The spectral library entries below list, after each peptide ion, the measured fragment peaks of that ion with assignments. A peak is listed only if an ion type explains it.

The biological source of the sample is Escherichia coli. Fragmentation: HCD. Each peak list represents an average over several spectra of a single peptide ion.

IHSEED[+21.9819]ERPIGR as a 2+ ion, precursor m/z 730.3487
m_z 721.8369 | h 100 | label precursor-NH3 2+
m_z 733.2749 | h 54 | label b6
m_z 251.1508 | h 52 | label b2
m_z 175.1193 | h 46 | label y1
m_z 442.2782 | h 39 | label y4
m_z 721.3418 | h 37 | label precursor-H2O 2+
m_z 110.0714 | h 37 | label imm H
m_z 643.2934 | h 24 | label b11 2+
m_z 223.1557 | h 23 | label a2
m_z 183.1496 | h 20 | label internal-PI-CO
m_z 157.1087 | h 19 | label y1-H2O
m_z 727.4225 | h 19 | label y6
m_z 665.2908 | h 16 | label y11-NH3 2+
m_z 710.4009 | h 15 | label y6-NH3
m_z 211.1446 | h 14 | label internal-PI
m_z 112.0870 | h 12 | label imm R-NH3
m_z 596.2628 | h 12 | label b5
m_z 232.1408 | h 11 | label y2
m_z 673.8021 | h 10 | label y11 2+
m_z 862.3222 | h 8 | label b7
m_z 598.3803 | h 8 | label y5
m_z 664.7959 | h 7 | label y11-H2O 2+
m_z 834.3301 | h 7 | label a7
Confidence: 0.99

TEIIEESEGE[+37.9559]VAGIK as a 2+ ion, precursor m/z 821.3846
m_z 231.0976 | h 100 | label b2
m_z 147.1129 | h 44 | label y1
m_z 203.1027 | h 43 | label a2
m_z 129.1023 | h 30 | label y1-H2O
m_z 130.0863 | h 29 | label y1-NH3
m_z 344.1818 | h 24 | label b3
m_z 388.2557 | h 13 | label y4
m_z 1298.5779 | h 13 | label y12
m_z 812.3730 | h 13 | label precursor-H2O 2+
m_z 317.2189 | h 12 | label y3
m_z 260.1977 | h 10 | label y2
m_z 1185.5033 | h 10 | label y11
m_z 1167.4911 | h 9 | label y11-H2O
m_z 927.4165 | h 9 | label y9
m_z 102.0551 | h 9 | label imm E
m_z 649.7947 | h 8 | label y12 2+
m_z 706.3369 | h 8 | label y13 2+
m_z 697.3385 | h 8 | label b6-H2O
m_z 1155.4648 | h 7 | label b10
m_z 711.3362 | h 7 | label y7
m_z 1299.6002 | h 7 | label y12 13C
m_z 228.1353 | h 6 | label internal-VAG
m_z 1056.4644 | h 6 | label y10
m_z 636.3045 | h 6 | label y6-H2O
Confidence: 0.99

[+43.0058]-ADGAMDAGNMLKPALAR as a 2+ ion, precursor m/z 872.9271
m_z 527.3296 | h 100 | label y5
m_z 358.1355 | h 51 | label b4
m_z 1070.6132 | h 38 | label y10
m_z 1256.6787 | h 32 | label y12
m_z 175.1190 | h 31 | label y1
m_z 655.4245 | h 27 | label y6
m_z 571.3284 | h 26 | label y11 2+
m_z 1141.6501 | h 25 | label y11
m_z 768.5078 | h 21 | label y7
m_z 1387.7166 | h 18 | label y13
m_z 244.0926 | h 16 | label internal-DGA
m_z 758.3903 | h 15 | label y15 2+
m_z 230.0769 | h 14 | label b2
m_z 899.5493 | h 14 | label y8
m_z 359.2390 | h 13 | label y3
m_z 694.3614 | h 12 | label y13 2+
m_z 815.9045 | h 11 | label y16 2+
m_z 1013.5921 | h 11 | label y9
m_z 246.1560 | h 9 | label y2
m_z 628.8420 | h 9 | label y12 2+
Confidence: 0.99

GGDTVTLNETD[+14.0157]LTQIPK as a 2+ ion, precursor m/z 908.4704
m_z 244.1657 | h 100 | label y2
m_z 313.1145 | h 53 | label b4-H2O
m_z 331.1247 | h 49 | label b4
m_z 1172.6178 | h 35 | label y10
m_z 1386.7488 | h 32 | label y12
m_z 129.1025 | h 29 | label y1-H2O
m_z 412.1826 | h 24 | label b5-H2O
m_z 147.1129 | h 21 | label y1
m_z 586.3586 | h 19 | label y5
m_z 226.1548 | h 18 | label y2-H2O
m_z 1285.6982 | h 17 | label y11
m_z 357.2495 | h 16 | label y3
m_z 230.0774 | h 16 | label b3
m_z 1058.5713 | h 16 | label y9
m_z 513.2278 | h 14 | label b6-H2O
m_z 217.0821 | h 13 | label internal-DT
m_z 402.1993 | h 13 | label a5
m_z 430.1923 | h 12 | label b5
m_z 699.4415 | h 12 | label y6
m_z 626.3143 | h 10 | label b7-H2O
m_z 230.1135 | h 10 | label internal-TQ
m_z 130.0866 | h 9 | label y1-NH3
m_z 531.2422 | h 9 | label b6
m_z 485.3097 | h 9 | label y4
m_z 256.0924 | h 9 | label internal-GDT-H2O
m_z 244.0932 | h 8 | label internal-NE
m_z 828.4818 | h 8 | label y7
m_z 199.0715 | h 8 | label internal-DT-H2O
m_z 228.1345 | h 7 | label internal-LN
m_z 274.1027 | h 6 | label internal-GDT
m_z 189.0871 | h 6 | label internal-DT-CO
m_z 216.0980 | h 6 | label internal-NE-CO
m_z 1155.5862 | h 6 | label y10-NH3
Confidence: 0.98